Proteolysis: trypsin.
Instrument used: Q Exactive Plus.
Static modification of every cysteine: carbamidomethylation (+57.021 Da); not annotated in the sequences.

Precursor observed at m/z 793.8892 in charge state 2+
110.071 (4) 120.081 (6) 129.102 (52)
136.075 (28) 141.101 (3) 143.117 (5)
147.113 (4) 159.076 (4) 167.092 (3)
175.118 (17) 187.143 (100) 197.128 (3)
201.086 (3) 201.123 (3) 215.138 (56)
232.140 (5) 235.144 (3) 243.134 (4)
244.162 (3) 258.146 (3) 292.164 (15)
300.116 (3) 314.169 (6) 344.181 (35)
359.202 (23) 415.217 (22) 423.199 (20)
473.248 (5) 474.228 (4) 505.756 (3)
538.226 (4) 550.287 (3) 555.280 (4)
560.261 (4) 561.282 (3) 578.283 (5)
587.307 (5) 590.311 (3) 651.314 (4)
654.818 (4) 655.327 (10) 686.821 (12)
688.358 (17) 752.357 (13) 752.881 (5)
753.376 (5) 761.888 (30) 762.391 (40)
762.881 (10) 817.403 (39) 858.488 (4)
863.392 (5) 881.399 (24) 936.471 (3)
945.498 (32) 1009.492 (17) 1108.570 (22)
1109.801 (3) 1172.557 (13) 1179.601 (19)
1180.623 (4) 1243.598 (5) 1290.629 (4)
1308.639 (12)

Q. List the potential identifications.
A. TLEAYKETIDTM[+15.9949]R (high, 99%)

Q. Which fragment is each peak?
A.
136.075: Y immonium
175.118: y1
187.143: a2
197.128: b2-H2O
201.086: int. EA
215.138: b2
243.134: int. LE
258.146: int. KE
292.164: int. YK
314.169: int. LEA
344.181: b3
359.202: y3-CH4SO
415.217: b4
423.199: y3
474.228: y4-CH4SO
538.226: y4
550.287: a5
578.283: b5
651.314: y5
654.818: y11-CH4SO^2
686.821: y11^2
688.358: b6-H2O
752.357: y6
761.888: precursor-CH4SO^2
762.391: precursor-CH4SO^2 M+1
817.403: b7-H2O
863.392: y7-H2O
881.399: y7
936.471: b8
945.498: y8-CH4SO
1009.492: y8
1172.557: y9
1179.601: y10-CH4SO
1243.598: y10
1308.639: y11-CH4SO

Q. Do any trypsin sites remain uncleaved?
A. The count is 1, after K6.

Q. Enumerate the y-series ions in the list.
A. y1, y3, y4, y5, y6, y7, y8, y9, y10 and y11.